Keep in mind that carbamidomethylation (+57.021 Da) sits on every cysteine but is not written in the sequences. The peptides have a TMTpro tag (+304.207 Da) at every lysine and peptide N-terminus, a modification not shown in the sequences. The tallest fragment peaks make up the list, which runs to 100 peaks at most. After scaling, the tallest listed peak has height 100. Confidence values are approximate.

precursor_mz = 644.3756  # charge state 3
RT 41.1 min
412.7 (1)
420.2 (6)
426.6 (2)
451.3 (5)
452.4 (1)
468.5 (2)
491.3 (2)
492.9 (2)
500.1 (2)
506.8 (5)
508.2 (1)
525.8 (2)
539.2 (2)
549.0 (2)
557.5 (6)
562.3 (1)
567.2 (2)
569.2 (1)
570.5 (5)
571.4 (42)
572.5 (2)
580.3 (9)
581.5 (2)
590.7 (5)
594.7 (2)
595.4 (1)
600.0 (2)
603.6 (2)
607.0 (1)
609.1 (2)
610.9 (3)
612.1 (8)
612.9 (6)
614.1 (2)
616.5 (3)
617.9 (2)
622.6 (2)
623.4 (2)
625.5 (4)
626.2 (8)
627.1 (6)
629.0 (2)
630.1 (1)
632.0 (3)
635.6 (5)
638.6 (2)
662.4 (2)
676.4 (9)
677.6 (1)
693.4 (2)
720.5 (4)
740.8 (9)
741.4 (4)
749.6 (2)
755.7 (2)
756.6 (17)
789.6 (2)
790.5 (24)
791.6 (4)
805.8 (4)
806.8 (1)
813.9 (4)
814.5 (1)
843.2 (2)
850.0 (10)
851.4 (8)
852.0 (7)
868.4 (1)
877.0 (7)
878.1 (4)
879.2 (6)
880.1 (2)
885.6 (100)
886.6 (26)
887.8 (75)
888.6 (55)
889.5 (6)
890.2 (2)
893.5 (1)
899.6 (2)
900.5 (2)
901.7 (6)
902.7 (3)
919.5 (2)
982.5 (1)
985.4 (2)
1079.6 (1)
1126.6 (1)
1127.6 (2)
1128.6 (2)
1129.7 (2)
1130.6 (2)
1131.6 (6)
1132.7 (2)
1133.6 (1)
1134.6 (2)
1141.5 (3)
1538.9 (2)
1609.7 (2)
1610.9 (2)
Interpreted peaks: 420.2 (b1+), 451.3 (y1+), 452.4 (y1+ iso1), 506.8 (b3++), 571.4 (b4++), 580.3 (y2+), 581.5 (y2+ iso1), 676.4 (b6++ or y3-NH3+), 740.8 (b7++), 756.6 (y7++), 790.5 (y4+), 791.6 (y4+ iso1), 1141.5 (b4+)
Interpretation: DKCEPLEK
Confidence: confident, 99%
Modifications: only the fixed ones; Molecular formula: C66[13C]21H146N14[15N]6O25S; Calculated monoisotopic mass: 1930.1015 Da; Cleavages seen: 5 of 7; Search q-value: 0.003

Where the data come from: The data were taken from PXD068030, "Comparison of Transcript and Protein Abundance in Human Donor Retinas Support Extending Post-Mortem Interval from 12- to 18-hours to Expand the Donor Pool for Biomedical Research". Material from Homo sapiens was analysed. Recorded for this sample: material: retina (macular punch inferior to fovea); mixed in multiplex: post-mortem interval 12 h and 18 h, 7 donors; fraction: high pH fraction 34% acetonitrile. Enzyme used for proteolysis: trypsin. Spectra from Orbitrap Eclipse, fragmentation method CID. The fragment scans are low resolution (about ±0.5 m/z).